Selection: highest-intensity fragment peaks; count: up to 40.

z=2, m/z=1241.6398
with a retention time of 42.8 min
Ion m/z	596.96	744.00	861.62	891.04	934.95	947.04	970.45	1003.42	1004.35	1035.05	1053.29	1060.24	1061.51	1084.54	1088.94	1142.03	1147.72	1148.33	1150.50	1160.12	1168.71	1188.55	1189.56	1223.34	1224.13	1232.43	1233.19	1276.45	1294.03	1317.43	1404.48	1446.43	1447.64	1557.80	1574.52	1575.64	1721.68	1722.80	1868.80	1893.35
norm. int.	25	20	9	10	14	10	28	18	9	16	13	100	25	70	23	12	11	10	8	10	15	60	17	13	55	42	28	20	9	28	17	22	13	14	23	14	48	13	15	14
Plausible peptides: {"QADVEAFFQEEKPEYVIVAAAK": "99%"}
PTMs: none | Molecular formula: C114H172N26O36 | Monoisotopic mass: 2481.2428 Da | Matched intensity: 67% | Cleavages seen: 11 of 21 | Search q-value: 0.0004 | Species: Trichococcus patagoniensis | Observed mass: 2481.265 Da | Residues whose order the peaks leave open: Q1-A2, P13-K22
Peak identities: 1060.24: y(10), 1188.55: y(11), 1317.43: y(12), 1446.43: y(13), 1574.52: y(14), 1721.68: y(15), 861.62: y(15)(2+), 1868.80: y(16), 934.95: y(16)(2+), 970.45: y(17)(2+), 1035.05: y(18)(2+), 1084.54: y(19)(2+), 1142.03: y(20)(2+), 596.96: b(6)-NH3, 744.00: b(7)-NH3, 891.04: b(8)-NH3, 1148.33: b(10)-NH3, 1404.48: b(12)-H2O, 1232.43: p-H2O(2+), 1189.56: y(11) isotope, 1575.64: y(14) isotope, 1722.80: y(15) isotope

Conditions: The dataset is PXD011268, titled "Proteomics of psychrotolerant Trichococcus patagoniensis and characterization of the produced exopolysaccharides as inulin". organism=Trichococcus patagoniensis. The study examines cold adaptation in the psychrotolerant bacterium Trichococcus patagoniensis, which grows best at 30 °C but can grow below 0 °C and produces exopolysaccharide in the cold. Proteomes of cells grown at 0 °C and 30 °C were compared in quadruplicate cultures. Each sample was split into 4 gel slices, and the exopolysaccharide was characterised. Conditions of this sample: strain: DSM 18806T; material: cells; treatment: growth at 30 °C; extract: French press lysate, in-gel tryptic digest; fraction: gel slice c. Digestion: trypsin. Peptides were fragmented with CID and the spectra were recorded on LTQ Orbitrap. Fragment m/z values are accurate only to about 0.5.